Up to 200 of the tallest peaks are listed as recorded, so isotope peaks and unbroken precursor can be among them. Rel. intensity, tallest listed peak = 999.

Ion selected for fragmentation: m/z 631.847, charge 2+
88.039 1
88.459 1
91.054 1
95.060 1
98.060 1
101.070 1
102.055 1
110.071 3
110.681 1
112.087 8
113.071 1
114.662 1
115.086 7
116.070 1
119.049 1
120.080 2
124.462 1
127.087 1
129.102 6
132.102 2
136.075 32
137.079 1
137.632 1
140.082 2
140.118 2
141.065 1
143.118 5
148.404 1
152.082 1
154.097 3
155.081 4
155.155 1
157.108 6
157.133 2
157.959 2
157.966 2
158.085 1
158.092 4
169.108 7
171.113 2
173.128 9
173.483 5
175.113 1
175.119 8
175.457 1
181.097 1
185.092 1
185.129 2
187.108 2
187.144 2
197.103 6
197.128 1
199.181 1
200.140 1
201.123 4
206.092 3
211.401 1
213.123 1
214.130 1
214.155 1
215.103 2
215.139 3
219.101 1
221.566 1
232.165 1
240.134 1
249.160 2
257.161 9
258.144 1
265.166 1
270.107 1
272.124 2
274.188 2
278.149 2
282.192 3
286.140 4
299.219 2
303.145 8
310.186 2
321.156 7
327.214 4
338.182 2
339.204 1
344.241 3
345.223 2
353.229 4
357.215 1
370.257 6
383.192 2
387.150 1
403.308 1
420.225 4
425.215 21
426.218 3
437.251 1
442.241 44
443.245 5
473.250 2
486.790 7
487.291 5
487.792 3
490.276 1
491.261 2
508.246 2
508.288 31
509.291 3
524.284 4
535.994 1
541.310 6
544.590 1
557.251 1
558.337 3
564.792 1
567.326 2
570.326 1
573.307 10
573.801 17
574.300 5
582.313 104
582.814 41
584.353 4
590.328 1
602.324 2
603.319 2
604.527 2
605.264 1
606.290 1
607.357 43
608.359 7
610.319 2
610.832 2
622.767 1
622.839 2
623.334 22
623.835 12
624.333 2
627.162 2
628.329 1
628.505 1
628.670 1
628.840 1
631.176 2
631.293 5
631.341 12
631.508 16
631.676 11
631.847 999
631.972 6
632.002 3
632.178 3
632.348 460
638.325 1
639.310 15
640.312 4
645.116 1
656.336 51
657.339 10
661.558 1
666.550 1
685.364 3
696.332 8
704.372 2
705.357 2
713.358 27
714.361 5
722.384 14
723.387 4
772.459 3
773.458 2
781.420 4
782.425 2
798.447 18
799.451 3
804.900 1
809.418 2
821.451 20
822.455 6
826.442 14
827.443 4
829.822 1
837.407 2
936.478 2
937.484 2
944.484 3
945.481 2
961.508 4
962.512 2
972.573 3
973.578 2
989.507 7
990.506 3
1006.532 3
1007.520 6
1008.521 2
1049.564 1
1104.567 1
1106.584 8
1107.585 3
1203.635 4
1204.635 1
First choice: RGLDVDGIYRV
Certainty: almost certain
Also possible: nothing close
Calculated mass: 1261.6779 Da | Share of listed intensity explained: 61% | Order not shown by the fragments: none
Assigned peaks: 274.188 [y(2)]; 437.251 [y(3)]; 607.357 [y(5)]; 722.384 [y(6)]; 821.451 [y(7)]; 936.478 [y(8)]; 1049.564 [y(9)]; 1106.584 [y(10)]; 214.130 [b(2)]; 327.214 [b(3)]; 442.241 [b(4)]; 541.310 [b(5)]; 656.336 [b(6)]; 713.358 [b(7)]; 826.442 [b(8)]; 989.507 [b(9)]; 573.307 [b(10)^2]; 257.161 [y(2)-NH3]; 420.225 [y(3)-NH3]; 590.328 [y(5)-NH3]; 704.372 [y(6)-H2O]; 705.357 [y(6)-NH3]; 197.103 [b(2)-NH3]; 310.186 [b(3)-NH3]; 425.215 [b(4)-NH3]; 524.284 [b(5)-NH3]; 638.325 [b(6)-H2O]; 639.310 [b(6)-NH3]; 696.332 [b(7)-NH3]; 809.418 [b(8)-NH3]; 564.792 [b(10)-NH3^2]; 299.219 [a(3)]; 685.364 [a(7)]; 798.447 [a(8)]; 961.508 [a(9)]; 622.839 [parent-H2O^2]; 623.334 [parent-NH3^2]; 631.847 [parent^2]; 143.118 [internal GL-CO]; 171.113 [internal GL]; 187.108 [internal DV-CO]; 215.103 [internal DV]; 272.124 [internal VDG]; 286.140 [internal GLD]; 387.150 [internal DVDG]; 490.276 [internal GIYR]; 88.039 [imm(D)]; 112.087 [imm(R-NH3)]; 136.075 [imm(Y)]; 137.079 [imm(Y) iso1]; 426.218 [b(4)-NH3 iso1]; 443.245 [b(4) iso1]; 608.359 [y(5) iso1]; 623.835 [parent-NH3^2 iso1]; 624.333 [parent-NH3^2 iso2]; 640.312 [b(6)-NH3 iso1]; 657.339 [b(6) iso1]; 714.361 [b(7) iso1]; 723.387 [y(6) iso1]; 799.451 [a(8) iso1]; 822.455 [y(7) iso1]; 827.443 [b(8) iso1]; 937.484 [y(8) iso1]; 962.512 [a(9) iso1]; 990.506 [b(9) iso1]; 1107.585 [y(10) iso1]

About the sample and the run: Sampled organism(s): Homo sapiens. Recorded for this sample: run type: fraction series; strain: SK-N-MC expressing HLA-A*02:01; material: cells; health: Ewing sarcoma; treatment: interferon gamma; dose: 100 IU/mL; time: 24 h; extract: HLA class I peptides (bb7.2 immunoprecipitation); fraction: 1. The peptides were measured without protease digestion. The instrument in this experiment was Orbitrap Fusion; ions were fragmented by HCD.